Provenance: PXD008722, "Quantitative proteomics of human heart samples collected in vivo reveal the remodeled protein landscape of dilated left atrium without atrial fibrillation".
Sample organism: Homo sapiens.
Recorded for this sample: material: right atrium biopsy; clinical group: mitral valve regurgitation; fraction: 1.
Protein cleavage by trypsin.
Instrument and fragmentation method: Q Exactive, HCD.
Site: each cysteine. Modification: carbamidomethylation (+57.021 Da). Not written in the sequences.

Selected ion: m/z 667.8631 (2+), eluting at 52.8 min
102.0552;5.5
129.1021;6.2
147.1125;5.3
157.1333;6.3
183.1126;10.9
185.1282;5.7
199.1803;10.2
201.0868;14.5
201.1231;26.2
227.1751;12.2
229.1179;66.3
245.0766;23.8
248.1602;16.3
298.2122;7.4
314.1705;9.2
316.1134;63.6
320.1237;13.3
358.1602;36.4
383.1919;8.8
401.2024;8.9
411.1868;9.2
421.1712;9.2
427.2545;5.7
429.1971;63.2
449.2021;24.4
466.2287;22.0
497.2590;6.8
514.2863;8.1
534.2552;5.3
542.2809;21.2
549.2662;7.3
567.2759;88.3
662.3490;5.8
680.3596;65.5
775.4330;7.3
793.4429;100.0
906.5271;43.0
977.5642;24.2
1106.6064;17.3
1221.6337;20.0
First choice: IDEAILITW(diox)TK
Posterior probability: 0.90
Not ruled out: -
Modifications: dioxidation on W9
Calculated mass: 1333.7129 Da
Mass error: -1.0 ppm
Matched intensity: 97%
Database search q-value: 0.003
Source protein: Hexokinase-1 (HK1, P19367)
Protein's organism: Homo sapiens
Order not shown by the fragments: none
Peak assignments: 102.0552 imm E | 129.1021 y1-H2O+ | 147.1125 y1+ | 157.1333 int(AI-CO) | 185.1282 int(AI) | 199.1803 int(IL-CO) | 201.0868 int(EA) | 201.1231 a2+ | 227.1751 int(IL) | 229.1179 b2+ | 245.0766 int(DE) | 248.1602 y2+ | 298.2122 int(AIL) | 314.1705 int(EAI) | 316.1134 int(DEA) | 320.1237 int(TW(diox)) | 358.1602 b3+ | 401.2024 a4+ | 411.1868 b4-H2O+ | 421.1712 int(TW(diox)T) | 427.2545 int(EAIL) | 429.1971 b4+ | 449.2021 y3-NH3+ | 466.2287 y3+ | 514.2863 a5+ | 534.2552 int(ITW(diox)T) | 542.2809 b5+ | 549.2662 y4-H2O+ | 567.2759 y4+ | 662.3490 y5-H2O+ | 680.3596 y5+ | 775.4330 y6-H2O+ | 793.4429 y6+ | 906.5271 y7+ | 977.5642 y8+ | 1106.6064 y9+ | 1221.6337 y10+